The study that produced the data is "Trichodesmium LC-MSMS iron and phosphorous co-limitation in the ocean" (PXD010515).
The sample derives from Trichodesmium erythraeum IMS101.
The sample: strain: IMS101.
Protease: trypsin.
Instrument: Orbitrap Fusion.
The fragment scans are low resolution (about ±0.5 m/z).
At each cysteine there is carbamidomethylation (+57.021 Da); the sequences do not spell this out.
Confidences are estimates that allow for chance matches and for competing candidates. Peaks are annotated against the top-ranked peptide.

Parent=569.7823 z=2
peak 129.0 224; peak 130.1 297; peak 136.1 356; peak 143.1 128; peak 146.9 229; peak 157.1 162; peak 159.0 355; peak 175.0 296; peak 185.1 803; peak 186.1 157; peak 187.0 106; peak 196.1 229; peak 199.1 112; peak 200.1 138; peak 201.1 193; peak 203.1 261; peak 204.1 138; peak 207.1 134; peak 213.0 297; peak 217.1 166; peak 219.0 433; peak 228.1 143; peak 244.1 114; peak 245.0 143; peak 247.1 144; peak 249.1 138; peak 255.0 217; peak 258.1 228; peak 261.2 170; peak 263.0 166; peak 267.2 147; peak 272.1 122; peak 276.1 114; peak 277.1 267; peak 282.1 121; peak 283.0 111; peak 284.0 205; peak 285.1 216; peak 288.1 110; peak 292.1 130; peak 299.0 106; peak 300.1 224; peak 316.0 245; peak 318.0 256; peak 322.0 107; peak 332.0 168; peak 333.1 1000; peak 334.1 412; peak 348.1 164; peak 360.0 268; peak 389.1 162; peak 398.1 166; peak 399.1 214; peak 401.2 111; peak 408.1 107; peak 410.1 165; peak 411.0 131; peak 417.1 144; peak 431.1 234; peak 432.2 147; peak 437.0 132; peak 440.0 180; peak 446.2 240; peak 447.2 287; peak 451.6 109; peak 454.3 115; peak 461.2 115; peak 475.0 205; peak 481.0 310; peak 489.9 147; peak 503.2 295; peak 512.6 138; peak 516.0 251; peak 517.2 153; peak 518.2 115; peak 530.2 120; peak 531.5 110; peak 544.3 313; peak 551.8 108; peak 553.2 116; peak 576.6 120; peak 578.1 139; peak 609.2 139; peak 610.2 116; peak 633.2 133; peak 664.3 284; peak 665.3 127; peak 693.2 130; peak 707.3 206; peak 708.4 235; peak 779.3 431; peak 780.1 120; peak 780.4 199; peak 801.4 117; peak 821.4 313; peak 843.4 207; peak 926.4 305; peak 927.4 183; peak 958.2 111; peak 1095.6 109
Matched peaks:
146.9 → y(1) +K
333.1 → y(2) +W
446.2 → y(3) +L
517.2 → y(4) +A
664.3 → y(5) +F
779.3 → y(6) +D
926.4 → y(7) +F
213.0 → b(2) +DP
360.0 → b(3) +F
475.0 → b(4) +D
693.2 → b(6) +FA
129.0 → y(1)-H2O
185.1 → a(2)
332.0 → a(3)
159.0 → imm(W)
665.3 → y(5) 13C
927.4 → y(7) 13C
Candidate: DPFDFALWK (prob. 99%)
Mass error: +0.5 ppm
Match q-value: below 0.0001
Species: Trichodesmium erythraeum
Precursor neutral mass: 1137.550 Da
Residues the ladder does not order: D1-P2